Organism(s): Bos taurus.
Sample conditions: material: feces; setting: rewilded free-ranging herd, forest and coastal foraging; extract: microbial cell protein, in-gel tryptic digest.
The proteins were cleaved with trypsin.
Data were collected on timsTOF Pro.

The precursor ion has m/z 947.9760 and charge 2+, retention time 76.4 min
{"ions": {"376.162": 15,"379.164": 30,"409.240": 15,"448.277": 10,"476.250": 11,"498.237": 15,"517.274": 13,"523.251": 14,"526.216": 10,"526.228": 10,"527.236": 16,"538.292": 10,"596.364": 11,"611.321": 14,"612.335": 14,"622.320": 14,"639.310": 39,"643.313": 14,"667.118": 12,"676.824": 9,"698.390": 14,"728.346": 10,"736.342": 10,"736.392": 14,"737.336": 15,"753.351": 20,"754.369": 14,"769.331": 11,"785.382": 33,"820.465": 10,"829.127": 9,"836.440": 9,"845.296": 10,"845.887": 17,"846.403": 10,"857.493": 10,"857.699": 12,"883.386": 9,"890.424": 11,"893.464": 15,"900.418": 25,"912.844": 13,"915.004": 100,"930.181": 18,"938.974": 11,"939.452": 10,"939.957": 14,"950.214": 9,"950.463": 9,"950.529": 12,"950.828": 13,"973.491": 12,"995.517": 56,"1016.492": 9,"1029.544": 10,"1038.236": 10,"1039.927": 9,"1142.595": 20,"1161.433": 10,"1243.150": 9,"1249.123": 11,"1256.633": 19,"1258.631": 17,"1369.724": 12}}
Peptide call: YSQFINFPIYVW(ox)SSK 0.70 / anything else 0.30
What each peak is: y4 (523.251), y5 (622.320), y6 (785.382), y8 (995.517), y9 (1142.595), y10 (1256.633), y11 (1369.724), b3 (379.164), b4 (526.228), b5 (639.310), b6 (753.351), b7 (900.418), b6-NH3 (736.342), b7-NH3 (883.386), a4 (498.237), a5 (611.321), p-H2O²⁺ (938.974), p-NH3²⁺ (939.452), int SQFI (476.250), p-NH3²⁺ 13C (939.957)